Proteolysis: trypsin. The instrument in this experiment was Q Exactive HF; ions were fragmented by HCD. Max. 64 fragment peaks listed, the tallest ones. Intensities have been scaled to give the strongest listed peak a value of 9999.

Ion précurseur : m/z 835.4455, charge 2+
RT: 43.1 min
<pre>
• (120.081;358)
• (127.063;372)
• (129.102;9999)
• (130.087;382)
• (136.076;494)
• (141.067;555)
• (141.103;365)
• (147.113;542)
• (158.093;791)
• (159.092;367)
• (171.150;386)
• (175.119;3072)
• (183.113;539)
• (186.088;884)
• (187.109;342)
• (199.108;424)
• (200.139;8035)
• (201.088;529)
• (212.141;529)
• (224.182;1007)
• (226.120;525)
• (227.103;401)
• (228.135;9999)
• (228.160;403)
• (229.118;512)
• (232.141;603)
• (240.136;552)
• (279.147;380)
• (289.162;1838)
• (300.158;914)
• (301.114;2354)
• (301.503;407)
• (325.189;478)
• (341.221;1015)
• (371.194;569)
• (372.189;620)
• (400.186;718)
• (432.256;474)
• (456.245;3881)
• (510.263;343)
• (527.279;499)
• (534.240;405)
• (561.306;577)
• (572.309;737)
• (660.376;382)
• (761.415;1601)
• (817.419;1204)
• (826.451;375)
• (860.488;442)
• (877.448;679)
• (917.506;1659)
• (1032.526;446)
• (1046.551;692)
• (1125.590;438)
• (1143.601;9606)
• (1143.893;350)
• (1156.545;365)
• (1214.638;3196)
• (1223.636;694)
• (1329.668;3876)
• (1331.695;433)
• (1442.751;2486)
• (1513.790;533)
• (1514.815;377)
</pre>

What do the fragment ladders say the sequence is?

At charge 2+, a precursor m/z of 835.4455 gives a neutral mass of 1668.876 Da.

The y series is read from the C-terminus and starts from water plus a proton (19.018):
y1 175.119: +156.101 = R
y2 232.141: +57.022 = G
y4 432.256: +200.115 = possibly L/I + S, or T + V
y5 561.306: +129.050 = E
y7 761.415: +200.109 = possibly L/I + S, or T + V
y8 860.488: +99.073 = V
y9 917.506: +57.018 = G
y10 1046.551: +129.045 = E
y11 1143.601: +97.050 = P
y12 1214.638: +71.037 = A
y13 1329.668: +115.030 = D
y14 1442.751: +113.083 = L/I
y15 1513.790: +71.039 = A
Subtracting the last y ion from MH+: 156.09 = V with the terminal +57.02

b ions read from the N-terminal end; the starting point is a proton (1.007):
b2 228.135: +227.128 = possibly A + R, or L/I + N, or Q + V
b3 341.221: +113.086 = L/I
b4 456.245: +115.024 = D
b5 527.279: +71.034 = A

The steps fix [Carbamidomethyl]-VALDAPEGV(200.109 Da)E(200.115 Da)GR, where a mass stands for residues that they leave open. Any L could be I.

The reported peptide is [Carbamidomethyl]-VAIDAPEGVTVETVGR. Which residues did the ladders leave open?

TV weighs 200.116, for the gap of 200.109.
TV weighs 200.116, for the gap of 200.115.
Peptide mass: 1668.868 Da (calculated).

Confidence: 0.85
Peaks accounted for:
a(1) 129.102
b(2) 228.135
y(11) 1143.601
a(2) 200.139
b(4) 456.245
y(13) 1329.668
y(12) 1214.638
y(1) 175.119
y(14) 1442.751
y(9) 917.506
y(7) 761.415
b(3) 341.221
int(AID) 300.158
y(1)-NH3 158.093
y(11)^2 572.309
y(10) 1046.551
y(2) 232.141
y(5) 561.306
int(AIDA) 371.194
y(15) 1513.790
int(ID) 229.118
b(5) 527.279
y(4) 432.256
y(8) 860.488
y(11)-H2O 1125.590
int(PE-CO) 199.108
int(PE) 227.103